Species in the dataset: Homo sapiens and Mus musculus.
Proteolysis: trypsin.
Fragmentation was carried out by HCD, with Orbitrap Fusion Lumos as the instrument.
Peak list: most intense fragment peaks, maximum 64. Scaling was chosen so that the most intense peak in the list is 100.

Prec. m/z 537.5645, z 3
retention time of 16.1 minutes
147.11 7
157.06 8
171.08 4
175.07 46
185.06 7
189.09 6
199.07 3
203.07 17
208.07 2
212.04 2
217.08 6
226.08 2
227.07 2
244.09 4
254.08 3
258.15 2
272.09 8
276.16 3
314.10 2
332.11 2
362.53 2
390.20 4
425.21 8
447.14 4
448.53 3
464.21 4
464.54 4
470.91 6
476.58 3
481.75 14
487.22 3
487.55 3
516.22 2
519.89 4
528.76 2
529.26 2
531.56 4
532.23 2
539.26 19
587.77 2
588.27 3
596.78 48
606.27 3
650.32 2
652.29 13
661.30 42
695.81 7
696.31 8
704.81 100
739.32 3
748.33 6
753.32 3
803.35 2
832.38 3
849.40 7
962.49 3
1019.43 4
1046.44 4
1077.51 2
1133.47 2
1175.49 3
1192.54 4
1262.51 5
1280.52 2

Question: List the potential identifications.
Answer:
- DSSEDDISRSENEK (very strong, 99%)

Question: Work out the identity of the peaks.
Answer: y1 (147.11) | a2 (175.07) | b2-H2O (185.06) | int. SE-CO (189.09) | int. SE-H2O (199.07) | b2 (203.07) | int. SE (217.08) | int. EN-H2O (226.08) | int. EN (244.09) | y2-H2O (258.15) | b3-H2O (272.09) | y2 (276.16) | int. SED-H2O (314.10) | int. SED (332.11) | y3 (390.20) | y7 2+ (425.21) | int. SEDD (447.14) | y8 2+ (481.75) | p-H2O 3+ (531.56) | y9 2+ (539.26) | y10-H2O 2+ (587.77) | y5-H2O (588.27) | y10 2+ (596.78) | y5 (606.27) | y11-H2O 2+ (652.29) | y11 2+ (661.30) | y12-H2O 2+ (695.81) | y12-H2O 2+ isotope (696.31) | y12 2+ (704.81) | y13-H2O 2+ (739.32) | y13 2+ (748.33) | y7-NH3 (832.38) | y7 (849.40) | y8 (962.49) | y9 (1077.51) | y10 (1192.54)

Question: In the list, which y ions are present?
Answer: y1, y2, y3, y5, y7, y8, y9, y10, y11, y12 and y13.